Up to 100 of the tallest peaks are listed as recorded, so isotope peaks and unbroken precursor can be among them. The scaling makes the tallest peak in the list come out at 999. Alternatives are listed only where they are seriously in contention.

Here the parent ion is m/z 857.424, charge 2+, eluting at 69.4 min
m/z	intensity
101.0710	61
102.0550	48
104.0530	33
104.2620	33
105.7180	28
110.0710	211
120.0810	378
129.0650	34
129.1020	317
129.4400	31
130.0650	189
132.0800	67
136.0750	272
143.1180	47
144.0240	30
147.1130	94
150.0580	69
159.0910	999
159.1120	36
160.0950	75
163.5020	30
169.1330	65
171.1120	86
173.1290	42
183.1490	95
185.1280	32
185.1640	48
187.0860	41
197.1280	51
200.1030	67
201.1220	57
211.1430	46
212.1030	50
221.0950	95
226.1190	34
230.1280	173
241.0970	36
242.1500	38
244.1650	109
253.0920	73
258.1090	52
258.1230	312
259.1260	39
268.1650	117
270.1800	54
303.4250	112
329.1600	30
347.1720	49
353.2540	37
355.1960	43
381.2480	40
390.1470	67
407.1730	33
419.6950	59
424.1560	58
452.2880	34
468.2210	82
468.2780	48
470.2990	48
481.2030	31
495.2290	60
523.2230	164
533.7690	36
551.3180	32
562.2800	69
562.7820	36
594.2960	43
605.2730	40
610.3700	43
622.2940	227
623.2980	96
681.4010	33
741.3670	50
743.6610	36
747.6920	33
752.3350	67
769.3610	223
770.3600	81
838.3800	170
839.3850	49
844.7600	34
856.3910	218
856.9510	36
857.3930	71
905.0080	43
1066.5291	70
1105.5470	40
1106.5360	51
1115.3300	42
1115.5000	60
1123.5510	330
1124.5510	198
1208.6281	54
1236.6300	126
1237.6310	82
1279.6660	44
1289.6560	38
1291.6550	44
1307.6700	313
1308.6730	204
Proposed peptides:
- HDGNVVFSPLGLAWAM (confidence 0.99)
Modified residues: none | Chemical formula: C79H116N20O21S | Monoisotopic mass: 1712.8345 Da | Bonds covered: 11 of 15 | Neutral mass: 1712.833 Da | Cleavage: one end was not made by the enzyme | Order not shown by the fragments: H1-D2, G3-N4, S8-L10
Fragment ions: 104.05 = Imm-M; 110.07 = Imm-H; 120.08 = Imm-F; 143.12 = LG-CO internal; 150.06 = y(1); 159.09 = Imm-W; 160.10 = Imm-W+i; 171.11 = LG internal; 183.15 = PL-CO internal; 185.13 = LA internal; 211.14 = PL internal; 221.10 = y(2); 230.13 = AW-CO internal; 242.15 = GLA internal; 253.09 = b(2); 258.12 = AW internal; 259.13 = AW internal+i; 268.17 = PLG internal; 329.16 = AWA internal; 355.20 = SPLG internal; 381.25 = PLGL internal; 407.17 = y(3); 419.70 = b(8)-H2O(2+); 424.16 = b(4); 452.29 = PLGLA internal; 468.22 = b(9)-H2O(2+); 495.23 = a(5); 523.22 = b(5); 533.77 = b(10)(2+); 562.28 = b(11)(2+); 562.78 = b(11)(2+)+i; 594.30 = a(6); 622.29 = b(6); 623.30 = b(6)+i; 741.37 = a(7); 752.34 = b(7)-NH3; 769.36 = b(7); 770.36 = b(7)+i; 838.38 = b(8)-H2O; 839.39 = b(8)-H2O+i; 1066.53 = b(10); 1105.55 = b(11)-H2O; 1123.55 = b(11); 1124.55 = b(11)+i; 1236.63 = b(12); 1237.63 = b(12)+i; 1289.66 = b(13)-H2O; 1307.67 = b(13); 1308.67 = b(13)+i

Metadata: Digestion protease: trypsin. Instrument: Q Exactive HF-X.